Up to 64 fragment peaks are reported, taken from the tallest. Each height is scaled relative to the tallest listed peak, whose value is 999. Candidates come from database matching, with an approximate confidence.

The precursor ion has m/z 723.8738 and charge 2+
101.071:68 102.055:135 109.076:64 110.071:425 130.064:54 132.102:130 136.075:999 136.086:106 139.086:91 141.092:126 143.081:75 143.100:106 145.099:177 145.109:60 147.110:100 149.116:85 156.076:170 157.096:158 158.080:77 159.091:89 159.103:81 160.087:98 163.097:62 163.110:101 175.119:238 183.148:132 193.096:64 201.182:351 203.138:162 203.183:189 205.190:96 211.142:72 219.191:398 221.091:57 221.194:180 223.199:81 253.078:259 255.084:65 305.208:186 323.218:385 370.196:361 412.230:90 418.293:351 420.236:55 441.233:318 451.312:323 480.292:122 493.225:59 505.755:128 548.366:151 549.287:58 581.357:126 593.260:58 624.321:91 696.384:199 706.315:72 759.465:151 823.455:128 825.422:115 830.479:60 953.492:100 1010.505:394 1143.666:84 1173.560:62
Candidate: (itraq8)-LYDEQGYAAL
Estimated confidence: secure
PTMs: an iTRAQ 8-plex tag on the N-terminus; Chemical formula: C59[13C]7H99N14[15N]O21; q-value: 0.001; Source protein: Translocon-associated protein subunit delta (C7M84_000227, A0A3R7PYH8); Position in protein: 100-109; Organism: Penaeus vannamei; Neutral mass: 1445.733 Da; Specificity: one end was not made by the enzyme; Residues whose order the peaks leave open: none
Matched peaks: 101.071 is imm(Q) | 102.055 is imm(E) | 132.102 is y1 | 136.075 is imm(Y) | 203.138 is y2 | 418.293 is b1 | 581.357 is b2 | 696.384 is b3 | 825.422 is b4 | 953.492 is b5 | 1010.505 is b6 | 1173.560 is b7

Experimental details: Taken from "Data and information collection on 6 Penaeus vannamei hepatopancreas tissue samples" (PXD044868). The sample material stems from Penaeus vannamei. The peptides result from digestion with trypsin. Tandem mass spectra were obtained on Q Exactive HF.